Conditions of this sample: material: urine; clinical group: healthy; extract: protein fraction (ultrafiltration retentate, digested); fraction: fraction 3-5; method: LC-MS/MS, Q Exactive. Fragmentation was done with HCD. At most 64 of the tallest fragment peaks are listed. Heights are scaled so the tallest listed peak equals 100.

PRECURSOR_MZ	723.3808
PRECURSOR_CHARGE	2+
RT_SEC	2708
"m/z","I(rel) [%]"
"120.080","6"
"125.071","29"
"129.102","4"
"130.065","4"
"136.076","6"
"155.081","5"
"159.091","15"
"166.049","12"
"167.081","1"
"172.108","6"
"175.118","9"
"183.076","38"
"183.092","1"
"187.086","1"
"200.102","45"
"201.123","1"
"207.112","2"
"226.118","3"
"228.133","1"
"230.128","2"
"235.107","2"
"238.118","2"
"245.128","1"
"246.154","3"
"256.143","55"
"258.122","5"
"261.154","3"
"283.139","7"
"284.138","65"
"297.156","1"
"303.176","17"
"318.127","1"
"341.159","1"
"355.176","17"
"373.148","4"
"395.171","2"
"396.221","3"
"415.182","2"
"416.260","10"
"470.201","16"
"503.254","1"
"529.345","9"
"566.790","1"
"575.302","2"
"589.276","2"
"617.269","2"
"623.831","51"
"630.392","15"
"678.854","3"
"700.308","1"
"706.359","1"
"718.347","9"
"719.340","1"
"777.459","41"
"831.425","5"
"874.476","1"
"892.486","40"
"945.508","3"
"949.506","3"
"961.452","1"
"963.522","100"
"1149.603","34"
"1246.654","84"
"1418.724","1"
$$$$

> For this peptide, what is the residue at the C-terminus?
Arginine [R].

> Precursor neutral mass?
First m/z − 1.00728, then × 2: 1444.747 Da.

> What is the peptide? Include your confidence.
AQPWADFTLLGAR, 0.99

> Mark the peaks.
{"175.12": "y1", "246.15": "y2", "303.18": "y3", "416.26": "y4", "529.35": "y5", "630.39": "y6", "777.46": "y7", "892.49": "y8", "963.52": "y9", "1149.60": "y10", "575.30": "y10++", "1246.65": "y11", "623.83": "y11++", "200.10": "b2", "297.16": "b3", "874.48": "y8-H2O", "945.51": "y9-H2O", "566.79": "y10-NH3++", "678.85": "y12-H2O++", "183.08": "b2-NH3", "172.11": "a2", "226.12": "int(QP)", "230.13": "int(WA-CO)", "256.14": "int(PW-CO)", "258.12": "int(WA)", "284.14": "int(PW)", "355.18": "int(PWA)", "373.15": "int(WAD)", "470.20": "int(PWAD)", "617.27": "int(PWADF)", "120.08": "F immonium", "159.09": "W immonium"}

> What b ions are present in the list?
b2 and b3.

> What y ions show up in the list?
y1, y2, y3, y4, y5, y6, y7, y8, y9, y10 and y11.

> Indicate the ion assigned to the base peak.
The annotation at m/z 963.522 is y9, which stands for the last 9 residues (ADFTLLGAR), charge 1+.